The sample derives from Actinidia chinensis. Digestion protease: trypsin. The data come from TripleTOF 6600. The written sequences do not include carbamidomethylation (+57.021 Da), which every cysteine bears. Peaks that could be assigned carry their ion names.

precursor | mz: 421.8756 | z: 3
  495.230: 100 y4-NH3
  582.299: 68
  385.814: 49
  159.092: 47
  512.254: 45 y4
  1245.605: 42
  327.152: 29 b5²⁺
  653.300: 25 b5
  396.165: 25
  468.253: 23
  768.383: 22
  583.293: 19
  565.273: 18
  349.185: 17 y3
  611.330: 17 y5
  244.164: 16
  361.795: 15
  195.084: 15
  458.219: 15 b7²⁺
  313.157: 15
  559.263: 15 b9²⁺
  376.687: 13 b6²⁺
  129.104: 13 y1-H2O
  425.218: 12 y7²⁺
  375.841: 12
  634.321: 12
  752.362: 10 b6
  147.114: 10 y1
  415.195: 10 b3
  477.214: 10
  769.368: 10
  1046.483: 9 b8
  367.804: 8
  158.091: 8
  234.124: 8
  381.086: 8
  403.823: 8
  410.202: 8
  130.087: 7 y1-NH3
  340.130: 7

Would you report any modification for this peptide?
None.

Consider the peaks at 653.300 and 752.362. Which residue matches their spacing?
A difference of 99.062 is observed; it matches valine (V), residue mass 99.068.

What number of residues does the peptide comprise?
Number of residues: 10.

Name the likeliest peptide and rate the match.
{"ERETHVYMAK": "confident"}
Looks chimeric with: GHSNVWNSHPK/3 at m/z 421.54, with y2 244.16, b4 396.17, y4 468.25, y5 582.30, y6 768.38